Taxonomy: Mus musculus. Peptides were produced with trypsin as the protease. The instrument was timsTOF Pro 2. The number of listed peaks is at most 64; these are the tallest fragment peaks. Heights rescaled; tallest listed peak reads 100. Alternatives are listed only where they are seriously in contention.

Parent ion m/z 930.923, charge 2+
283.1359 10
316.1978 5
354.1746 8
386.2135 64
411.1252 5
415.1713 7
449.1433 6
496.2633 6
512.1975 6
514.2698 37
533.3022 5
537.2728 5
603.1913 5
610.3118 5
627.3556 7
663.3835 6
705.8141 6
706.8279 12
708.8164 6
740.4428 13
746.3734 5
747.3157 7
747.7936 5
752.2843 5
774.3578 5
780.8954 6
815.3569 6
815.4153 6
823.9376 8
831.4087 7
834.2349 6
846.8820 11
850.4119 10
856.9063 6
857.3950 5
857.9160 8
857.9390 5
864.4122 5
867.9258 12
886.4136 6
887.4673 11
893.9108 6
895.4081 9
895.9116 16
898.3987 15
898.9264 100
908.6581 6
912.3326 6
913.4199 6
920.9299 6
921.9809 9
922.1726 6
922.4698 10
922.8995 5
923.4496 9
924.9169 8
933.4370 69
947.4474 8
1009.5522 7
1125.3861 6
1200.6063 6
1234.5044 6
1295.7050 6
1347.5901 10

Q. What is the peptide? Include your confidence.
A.
1. APGGAC[+57.0215]M[+15.9949]QNAM[+15.9949]LLQPNR (very strong)

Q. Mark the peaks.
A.
- y3+, 386.2135
- y4+, 514.2698
- y5+, 627.3556
- y6+, 740.4428
- y7+, 887.4673
- y10+, 1200.6063
- y15++, 846.8820
- y16++, 895.4081
- b4+, 283.1359
- b5+, 354.1746
- b12+, 1234.5044
- b13+, 1347.5901
- y4-H2O+, 496.2633
- parent-CH4SO++, 898.9264
- y16++ M+1, 895.9116

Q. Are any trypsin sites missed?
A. None.

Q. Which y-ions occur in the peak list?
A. y3, y4, y5, y6, y7, y10, y15 and y16.